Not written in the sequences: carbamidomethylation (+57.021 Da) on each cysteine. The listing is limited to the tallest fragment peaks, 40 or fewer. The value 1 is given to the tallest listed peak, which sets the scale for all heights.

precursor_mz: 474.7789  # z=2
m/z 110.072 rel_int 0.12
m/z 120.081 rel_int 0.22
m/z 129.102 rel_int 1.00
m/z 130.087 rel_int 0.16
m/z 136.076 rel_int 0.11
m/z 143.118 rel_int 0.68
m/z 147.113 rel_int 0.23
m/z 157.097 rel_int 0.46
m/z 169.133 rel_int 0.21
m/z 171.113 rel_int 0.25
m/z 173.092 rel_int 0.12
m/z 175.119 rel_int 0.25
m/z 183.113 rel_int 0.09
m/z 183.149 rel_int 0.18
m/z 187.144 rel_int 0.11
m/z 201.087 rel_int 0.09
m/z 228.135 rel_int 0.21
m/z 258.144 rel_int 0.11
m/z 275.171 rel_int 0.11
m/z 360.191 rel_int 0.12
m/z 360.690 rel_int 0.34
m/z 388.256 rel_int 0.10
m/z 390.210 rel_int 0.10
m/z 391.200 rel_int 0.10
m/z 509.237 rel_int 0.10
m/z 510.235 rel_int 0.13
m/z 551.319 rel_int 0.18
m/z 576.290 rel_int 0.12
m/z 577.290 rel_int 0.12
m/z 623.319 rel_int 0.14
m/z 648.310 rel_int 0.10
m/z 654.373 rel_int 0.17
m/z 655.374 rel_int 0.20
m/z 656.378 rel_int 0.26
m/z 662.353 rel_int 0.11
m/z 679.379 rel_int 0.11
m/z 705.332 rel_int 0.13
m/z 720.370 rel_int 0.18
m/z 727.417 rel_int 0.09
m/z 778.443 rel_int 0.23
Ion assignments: y1 147.113; y2 275.171; y3 388.256; y4 551.319; y5 679.379; y6 778.443; b2 171.113; y1-18 129.102; y1-17 130.087; y2-17 258.144; y5-17 662.353; b6-18 656.378; a2 143.118; int. VQY 391.200; imm Y 136.076
Putative IDs:
#1 GIVQYLQK, probability 99%
Calculated monoisotopic mass: 947.5440 Da; Error: -0.8 ppm; Explained intensity: 48%; Cleavages seen: 6 of 7; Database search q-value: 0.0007; Order not shown by the fragments: G1-I2

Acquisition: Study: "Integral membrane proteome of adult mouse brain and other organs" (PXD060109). Taxonomy: Mus musculus. Sample details: genotype: wild type; material: skeletal muscle; extract: integral membrane fraction (carbonate-extracted); time: adult. Digest: trypsin.